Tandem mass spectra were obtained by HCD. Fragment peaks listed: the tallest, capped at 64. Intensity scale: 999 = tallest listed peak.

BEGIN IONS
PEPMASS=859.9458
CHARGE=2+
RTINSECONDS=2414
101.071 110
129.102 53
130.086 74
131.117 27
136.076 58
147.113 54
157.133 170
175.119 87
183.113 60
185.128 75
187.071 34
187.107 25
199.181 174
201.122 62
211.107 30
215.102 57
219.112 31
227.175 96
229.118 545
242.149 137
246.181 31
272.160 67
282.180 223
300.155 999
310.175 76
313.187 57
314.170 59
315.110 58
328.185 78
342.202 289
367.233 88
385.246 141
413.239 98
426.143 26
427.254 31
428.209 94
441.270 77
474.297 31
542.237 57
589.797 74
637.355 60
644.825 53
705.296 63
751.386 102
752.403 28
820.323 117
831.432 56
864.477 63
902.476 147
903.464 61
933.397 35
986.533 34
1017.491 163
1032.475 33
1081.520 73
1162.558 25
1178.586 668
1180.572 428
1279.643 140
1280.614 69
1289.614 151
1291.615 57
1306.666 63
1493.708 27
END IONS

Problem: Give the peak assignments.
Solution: 147.113 -> y1+ +K, 246.181 -> y2+ +V, 637.355 -> y5+ +YDL, 864.477 -> y7+ +IN, 1178.586 -> y10+ +PGC(cam), 589.797 -> y10++, 229.118 -> b2+ +ID, 300.155 -> b3+ +A, 413.239 -> b4+ +I, 129.102 -> y1-H2O+, 130.086 -> y1-NH3+, 1289.614 -> y11-NH3+, 644.825 -> y11-H2O++, 211.107 -> b2-H2O+, 201.122 -> a2+, 272.160 -> a3+, 385.246 -> a4+, 157.133 -> internal AI-CO, 185.128 -> internal AI, 187.071 -> internal DA, 242.149 -> internal IQ, 313.187 -> internal AIQ, 315.110 -> internal PGC(cam), 328.185 -> internal DLV, 542.237 -> internal PGC(cam)IN, 101.071 -> immonium Q, 136.076 -> immonium Y

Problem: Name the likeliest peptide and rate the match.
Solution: IDAIQPGC(cam)INYDLVK (0.99)

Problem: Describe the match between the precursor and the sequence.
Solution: The calculated m/z comes out at 859.9427, for an error of +3.6 ppm.

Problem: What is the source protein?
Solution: Plastin-3 (PLS3, P13797), residues 559 to 573.

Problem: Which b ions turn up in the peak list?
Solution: b2, b3 and b4.